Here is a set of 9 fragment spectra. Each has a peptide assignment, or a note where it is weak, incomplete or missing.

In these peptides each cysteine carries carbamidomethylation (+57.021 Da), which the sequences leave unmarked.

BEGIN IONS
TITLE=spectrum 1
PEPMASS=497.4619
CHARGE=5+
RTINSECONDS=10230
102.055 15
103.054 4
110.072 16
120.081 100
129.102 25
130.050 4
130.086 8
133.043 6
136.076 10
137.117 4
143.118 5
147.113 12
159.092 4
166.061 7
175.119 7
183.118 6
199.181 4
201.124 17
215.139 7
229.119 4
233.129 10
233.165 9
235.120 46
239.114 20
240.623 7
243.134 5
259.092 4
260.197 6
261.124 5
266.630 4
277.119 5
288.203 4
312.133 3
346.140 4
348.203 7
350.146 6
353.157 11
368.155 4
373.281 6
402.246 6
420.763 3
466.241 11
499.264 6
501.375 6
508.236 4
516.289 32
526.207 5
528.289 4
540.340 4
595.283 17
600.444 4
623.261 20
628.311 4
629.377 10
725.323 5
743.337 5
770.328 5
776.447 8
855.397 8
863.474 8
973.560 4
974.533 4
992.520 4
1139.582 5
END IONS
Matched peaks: 147.11 (y(1)), 260.20 (y(2)), 373.28 (y(3)), 501.38 (y(4)), 600.44 (y(5)), 973.56 (y(8)), 235.12 (b(2)), 348.20 (b(3)), 508.24 (b(4)), 623.26 (b(5)), 312.13 (b(5)++), 770.33 (b(6)), 129.10 (y(1)-H2O), 130.09 (y(1)-NH3), 420.76 (y(7)-H2O++), 201.12 (int. LD-CO), 215.14 (int. LE-CO), 229.12 (int. LD), 239.11 (int. TH), 243.13 (int. LE), 259.09 (int. EE), 350.15 (int. ETH-H2O), 368.16 (int. ETH), 499.26 (int. THFL), 526.21 (int. HLCD), 102.06 (immonium E), 110.07 (immonium H), 120.08 (immonium F), 133.04 (immonium C(cam))
Peptide call: PHLCDFLETHFLDEEVKLIK
Est. probability: 99%
Observed mass: 2482.273 Da
Order not shown by the fragments: P1-H2, L7-L12, D13-E15

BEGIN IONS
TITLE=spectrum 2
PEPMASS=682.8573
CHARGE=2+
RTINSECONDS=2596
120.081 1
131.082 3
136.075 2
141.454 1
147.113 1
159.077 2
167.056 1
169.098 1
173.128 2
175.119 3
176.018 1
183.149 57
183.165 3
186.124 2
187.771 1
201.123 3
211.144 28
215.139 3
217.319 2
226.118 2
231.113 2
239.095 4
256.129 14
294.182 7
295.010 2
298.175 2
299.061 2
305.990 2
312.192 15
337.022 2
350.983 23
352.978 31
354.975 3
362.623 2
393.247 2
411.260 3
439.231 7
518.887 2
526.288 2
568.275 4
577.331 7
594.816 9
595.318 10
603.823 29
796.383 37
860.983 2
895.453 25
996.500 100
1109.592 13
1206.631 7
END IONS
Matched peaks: 175.12 (y(1)), 439.23 (y(3)), 568.28 (y(4)), 796.38 (y(6)), 895.45 (y(7)), 996.50 (y(8)), 1109.59 (y(9)), 1206.63 (y(10)), 603.82 (y(10)++), 159.08 (b(2)), 256.13 (b(3)), 594.82 (y(10)-H2O++), 131.08 (a(2)), 169.10 (int. AP), 173.13 (int. TV-CO), 183.15 (int. PI-CO), 201.12 (int. TV), 211.14 (int. PI), 215.14 (int. IT), 294.18 (int. PIT-H2O), 312.19 (int. PIT), 411.26 (int. PITV), 526.29 (int. PITVD), 136.08 (immonium Y), 595.32 (y(10)-H2O++ 13C)
Peptide call: SAPITVDIEYTR
Est. probability: 99%
Observed mass: 1363.700 Da
Order not shown by the fragments: S1-A2, D7-I8, Y10-T11

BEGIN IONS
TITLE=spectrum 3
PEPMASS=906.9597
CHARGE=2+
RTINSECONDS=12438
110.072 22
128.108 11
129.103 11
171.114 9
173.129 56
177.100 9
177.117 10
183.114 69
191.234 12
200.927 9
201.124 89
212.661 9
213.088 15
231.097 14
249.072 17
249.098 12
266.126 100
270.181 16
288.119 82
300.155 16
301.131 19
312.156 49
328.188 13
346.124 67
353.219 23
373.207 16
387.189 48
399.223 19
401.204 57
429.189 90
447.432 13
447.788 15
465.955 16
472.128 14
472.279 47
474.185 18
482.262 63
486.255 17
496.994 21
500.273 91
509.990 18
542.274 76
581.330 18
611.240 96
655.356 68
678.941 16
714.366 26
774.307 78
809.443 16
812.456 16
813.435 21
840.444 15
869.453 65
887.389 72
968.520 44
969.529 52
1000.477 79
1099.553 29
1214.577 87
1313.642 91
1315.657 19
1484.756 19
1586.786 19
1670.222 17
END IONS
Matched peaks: 249.07 (y(2)), 346.12 (y(3)), 474.19 (y(4)), 611.24 (y(5)), 774.31 (y(6)), 887.39 (y(7)), 1000.48 (y(8)), 1099.55 (y(9)), 1214.58 (y(10)), 1313.64 (y(11)), 201.12 (b(2)), 387.19 (b(4)), 500.27 (b(5)), 714.37 (b(7)), 813.44 (b(8)), 840.44 (b(15)++), 183.11 (b(2)-H2O), 312.16 (b(3)-H2O), 482.26 (b(5)-H2O), 581.33 (b(6)-H2O), 173.13 (a(2)), 472.28 (a(5)), 171.11 (int. GL), 213.09 (int. PD), 231.10 (int. TE), 266.13 (int. HQ), 270.18 (int. GLV), 288.12 (int. TEG), 300.16 (int. EGL), 301.13 (int. YH), 328.19 (int. LVD), 399.22 (int. EGLV), 401.20 (int. TEGL), 429.19 (int. YHQ), 542.27 (int. LYHQ), 110.07 (immonium H)
Peptide call: VTEGLVDVILYHQPDD
Est. probability: 99%
Observed mass: 1811.905 Da
Order not shown by the fragments: V1-T2, E3-G4

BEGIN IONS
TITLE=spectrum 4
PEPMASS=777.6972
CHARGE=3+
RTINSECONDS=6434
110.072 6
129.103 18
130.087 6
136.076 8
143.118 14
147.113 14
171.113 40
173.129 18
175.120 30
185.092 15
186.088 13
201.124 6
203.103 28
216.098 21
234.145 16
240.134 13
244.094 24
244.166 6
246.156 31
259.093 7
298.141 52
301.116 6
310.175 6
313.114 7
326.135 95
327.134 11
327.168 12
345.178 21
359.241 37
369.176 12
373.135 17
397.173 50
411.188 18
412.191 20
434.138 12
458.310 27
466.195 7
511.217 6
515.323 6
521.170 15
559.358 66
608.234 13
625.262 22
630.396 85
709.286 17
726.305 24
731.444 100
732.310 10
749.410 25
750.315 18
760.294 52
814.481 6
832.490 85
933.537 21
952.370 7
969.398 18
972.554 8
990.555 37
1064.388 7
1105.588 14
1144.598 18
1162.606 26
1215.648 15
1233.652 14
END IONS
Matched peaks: 175.12 (y(1)), 246.16 (y(2)), 359.24 (y(3)), 458.31 (y(4)), 559.36 (y(5)), 630.40 (y(6)), 731.44 (y(7)), 832.49 (y(8)), 933.54 (y(9)), 990.56 (y(10)), 1105.59 (y(11)), 1162.61 (y(12)), 1233.65 (y(13)), 326.14 (b(3)), 397.17 (b(4)), 511.22 (b(5)), 625.26 (b(6)), 726.31 (b(7)), 969.40 (b(9)), 814.48 (y(8)-H2O), 972.55 (y(10)-H2O), 1144.60 (y(12)-H2O), 1215.65 (y(13)-H2O), 608.23 (b(6)-NH3), 709.29 (b(7)-NH3), 952.37 (b(9)-NH3), 298.14 (a(3)), 369.18 (a(4)), 143.12 (int. VA-CO), 171.11 (int. VA), 173.13 (int. TV-CO), 185.09 (int. TT-H2O), 186.09 (int. AN), 201.12 (int. TV), 203.10 (int. TT), 216.10 (int. NT), 244.09 (int. NE), 259.09 (int. EE), 301.12 (int. AGDG), 373.14 (int. NEE)
Peptide call: (-17.03)-QDVANNTNEEAGDGTTTATVLAR
Est. probability: 99%
Observed mass: 2330.070 Da
Order not shown by the fragments: Q1-V3, N8-E9

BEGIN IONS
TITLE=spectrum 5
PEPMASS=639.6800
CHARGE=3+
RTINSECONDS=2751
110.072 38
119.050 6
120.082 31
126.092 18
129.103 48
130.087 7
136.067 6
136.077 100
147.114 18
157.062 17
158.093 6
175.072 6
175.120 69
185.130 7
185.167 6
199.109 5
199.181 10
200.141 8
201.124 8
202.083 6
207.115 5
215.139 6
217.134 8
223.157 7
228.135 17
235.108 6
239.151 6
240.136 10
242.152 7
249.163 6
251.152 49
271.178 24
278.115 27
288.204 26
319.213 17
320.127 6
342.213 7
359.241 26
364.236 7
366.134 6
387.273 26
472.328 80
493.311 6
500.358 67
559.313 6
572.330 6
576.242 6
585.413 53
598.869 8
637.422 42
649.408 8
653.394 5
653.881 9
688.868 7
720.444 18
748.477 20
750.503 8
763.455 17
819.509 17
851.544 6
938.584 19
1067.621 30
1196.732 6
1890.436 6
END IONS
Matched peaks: 175.12 (y(1)), 288.20 (y(2)), 387.27 (y(3)), 500.36 (y(4)), 637.42 (y(5)), 319.21 (y(5)++), 750.50 (y(6)), 851.54 (y(7)), 938.58 (y(8)), 1067.62 (y(9)), 366.13 (b(3)), 158.09 (y(1)-NH3), 271.18 (y(2)-NH3), 653.39 (y(11)-H2O++), 653.88 (y(11)-NH3++), 175.07 (a(2)), 200.14 (int. NI-CO), 215.14 (int. TL), 223.16 (int. LH-CO), 228.14 (int. NI), 242.15 (int. IQ), 251.15 (int. LH), 278.12 (int. YN), 364.24 (int. LHL), 110.07 (immonium H), 136.08 (immonium Y)
Peptide call: SDYNIQKESTLHLVLR isolated at M+1
Est. probability: 40%
Also possible: SDYN(+0.98)IQKESTLHLVLR (prob. 25%); SDYNIQ(+0.98)KESTLHLVLR (prob. 25%)
Observed mass: 1916.018 Da (M+1 peak)

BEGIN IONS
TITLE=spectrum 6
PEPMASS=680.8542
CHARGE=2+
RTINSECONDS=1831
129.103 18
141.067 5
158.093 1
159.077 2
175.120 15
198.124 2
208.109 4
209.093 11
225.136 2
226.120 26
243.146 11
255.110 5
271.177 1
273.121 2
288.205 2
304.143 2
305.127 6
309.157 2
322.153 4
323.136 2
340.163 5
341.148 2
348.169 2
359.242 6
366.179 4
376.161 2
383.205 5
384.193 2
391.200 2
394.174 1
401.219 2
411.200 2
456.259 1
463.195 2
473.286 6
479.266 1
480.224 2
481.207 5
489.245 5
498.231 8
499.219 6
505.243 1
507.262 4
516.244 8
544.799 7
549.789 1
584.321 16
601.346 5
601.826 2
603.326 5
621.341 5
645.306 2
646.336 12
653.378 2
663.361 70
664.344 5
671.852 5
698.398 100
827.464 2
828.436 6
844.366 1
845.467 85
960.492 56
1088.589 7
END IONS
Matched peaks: 175.12 (y(1)), 288.21 (y(2)), 359.24 (y(3)), 473.29 (y(4)), 601.35 (y(5)), 698.40 (y(6)), 845.47 (y(7)), 960.49 (y(8)), 1088.59 (y(9)), 544.80 (y(9)++), 601.83 (y(10)++), 159.08 (b(2)), 273.12 (b(3)), 401.22 (b(4)), 516.24 (b(5)), 158.09 (y(1)-NH3), 271.18 (y(2)-NH3), 456.26 (y(4)-NH3), 584.32 (y(5)-NH3), 828.44 (y(7)-NH3), 141.07 (b(2)-H2O), 255.11 (b(3)-H2O), 383.21 (b(4)-H2O), 384.19 (b(4)-NH3), 498.23 (b(5)-H2O), 499.22 (b(5)-NH3), 645.31 (b(6)-H2O), 671.85 (precursor-H2O++), 198.12 (int. PQ-CO), 226.12 (int. PQ), 243.15 (int. NK), 340.16 (int. PQN), 391.20 (int. KDF), 411.20 (int. PQNA), 505.24 (int. NKDF)
Peptide call: GTNKDFPQNAIR
Est. probability: 99%
Observed mass: 1359.694 Da
Order not shown by the fragments: G1-T2

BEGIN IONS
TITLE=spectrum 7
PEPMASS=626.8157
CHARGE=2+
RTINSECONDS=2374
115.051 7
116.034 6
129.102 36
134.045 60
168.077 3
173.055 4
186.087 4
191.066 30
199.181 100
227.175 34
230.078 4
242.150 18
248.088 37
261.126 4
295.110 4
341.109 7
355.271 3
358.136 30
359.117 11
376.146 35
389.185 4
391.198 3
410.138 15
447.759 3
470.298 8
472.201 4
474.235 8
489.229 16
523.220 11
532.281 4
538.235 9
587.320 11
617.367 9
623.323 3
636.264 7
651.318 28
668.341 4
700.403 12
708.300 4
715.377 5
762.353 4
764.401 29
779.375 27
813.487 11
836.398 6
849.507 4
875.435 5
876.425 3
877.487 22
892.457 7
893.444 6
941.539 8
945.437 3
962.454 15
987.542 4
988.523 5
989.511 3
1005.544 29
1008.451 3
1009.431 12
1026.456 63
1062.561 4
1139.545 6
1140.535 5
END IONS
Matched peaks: 134.05 (y(1)), 191.07 (y(2)), 248.09 (y(3)), 376.15 (y(4)), 489.23 (y(5)), 636.26 (y(6)), 1026.46 (y(9)), 1139.55 (y(10)), 227.18 (b(2)), 355.27 (b(3)), 470.30 (b(4)), 617.37 (b(5)), 764.40 (b(6)), 877.49 (b(7)), 1005.54 (b(8)), 1062.56 (b(9)), 116.03 (y(1)-H2O), 173.06 (y(2)-H2O), 230.08 (y(3)-H2O), 358.14 (y(4)-H2O), 359.12 (y(4)-NH3), 472.20 (y(5)-NH3), 962.45 (y(9)-CH4SO), 1008.45 (y(9)-H2O), 1009.43 (y(9)-NH3), 700.40 (b(6)-CH4SO), 813.49 (b(7)-CH4SO), 941.54 (b(8)-CH4SO), 987.54 (b(8)-H2O), 988.52 (b(8)-NH3), 199.18 (a(2)), 115.05 (int. GG), 186.09 (int. QG), 242.15 (int. IQ), 261.13 (int. M(+15.99)I), 295.11 (int. FM(+15.99)), 389.19 (int. M(+15.99)IQ), 391.20 (int. KDF), 410.14 (int. DFM(+15.99)), 523.22 (int. DFM(+15.99)I), 538.24 (int. KDFM(+15.99))
Peptide call: IIKDFM(+15.99)IQGGD
Est. probability: 99%
Observed mass: 1251.617 Da
Order not shown by the fragments: none

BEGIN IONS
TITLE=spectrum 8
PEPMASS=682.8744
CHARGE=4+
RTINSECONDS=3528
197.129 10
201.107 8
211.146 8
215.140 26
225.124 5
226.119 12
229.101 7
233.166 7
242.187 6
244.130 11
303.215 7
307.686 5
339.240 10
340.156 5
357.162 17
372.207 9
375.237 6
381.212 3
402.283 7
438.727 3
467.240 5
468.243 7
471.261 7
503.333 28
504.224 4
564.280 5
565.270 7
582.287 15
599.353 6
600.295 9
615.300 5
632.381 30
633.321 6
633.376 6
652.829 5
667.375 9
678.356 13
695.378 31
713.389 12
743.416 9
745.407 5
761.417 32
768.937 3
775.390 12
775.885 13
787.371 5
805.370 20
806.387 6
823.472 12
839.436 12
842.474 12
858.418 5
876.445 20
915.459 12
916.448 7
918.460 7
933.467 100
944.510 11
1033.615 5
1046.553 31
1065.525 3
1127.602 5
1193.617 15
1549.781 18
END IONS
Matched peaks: 303.22 (y(2)), 402.28 (y(3)), 503.33 (y(4)), 632.38 (y(5)), 761.42 (y(6)), 381.21 (y(6)++), 876.45 (y(7)), 438.73 (y(7)++), 933.47 (y(8)), 467.24 (y(8)++), 1046.55 (y(9)), 1193.62 (y(10)), 1549.78 (y(13)), 775.39 (y(13)++), 839.44 (y(14)++), 944.51 (y(16)++), 600.30 (b(5)), 713.39 (b(6)), 599.35 (b(15)+++), 307.69 (y(5)-H2O++), 743.42 (y(6)-H2O), 372.21 (y(6)-H2O++), 915.46 (y(8)-H2O), 916.45 (y(8)-NH3), 652.83 (y(11)-NH3++), 225.12 (b(2)-H2O), 340.16 (b(3)-H2O), 468.24 (b(4)-H2O), 582.29 (b(5)-H2O), 695.38 (b(6)-H2O), 823.47 (b(7)-H2O), 1033.62 (b(9)-H2O), 215.14 (a(2)), 201.11 (int. PM-CO), 211.15 (int. PI), 229.10 (int. PM), 242.19 (int. LK), 244.13 (int. DK), 339.24 (int. LKP), 357.16 (int. PMQ), 471.26 (int. LDKN), 775.89 (y(13)++ 13C)
Peptide call: ELDKNLKPIKPMQFLGDEETVRK
Est. probability: 99%
Observed mass: 2727.468 Da
Order not shown by the fragments: E1-N5, P8-I9, P11-Q13, R22-K23

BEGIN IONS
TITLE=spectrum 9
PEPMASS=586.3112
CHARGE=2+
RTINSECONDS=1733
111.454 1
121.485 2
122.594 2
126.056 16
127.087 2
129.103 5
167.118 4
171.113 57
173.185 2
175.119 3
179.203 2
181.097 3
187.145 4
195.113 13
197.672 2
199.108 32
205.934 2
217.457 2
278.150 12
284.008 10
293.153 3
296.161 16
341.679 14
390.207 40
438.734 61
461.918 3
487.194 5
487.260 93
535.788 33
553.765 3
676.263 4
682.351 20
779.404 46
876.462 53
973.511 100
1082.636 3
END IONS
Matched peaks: 175.12 (y(1)), 293.15 (y(5)++), 682.35 (y(6)), 341.68 (y(6)++), 779.40 (y(7)), 390.21 (y(7)++), 876.46 (y(8)), 438.73 (y(8)++), 973.51 (y(9)), 487.26 (y(9)++), 535.79 (y(10)++), 199.11 (b(2)), 296.16 (b(3)), 181.10 (b(2)-H2O), 278.15 (b(3)-H2O), 171.11 (a(2)), 167.12 (int. PP-CO), 195.11 (int. PP)
Peptide call: TPPPPPPSPER
Est. probability: 99%
Observed mass: 1170.608 Da
Order not shown by the fragments: P7-E10

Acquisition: The sample derives from Homo sapiens. Dissociation method: HCD.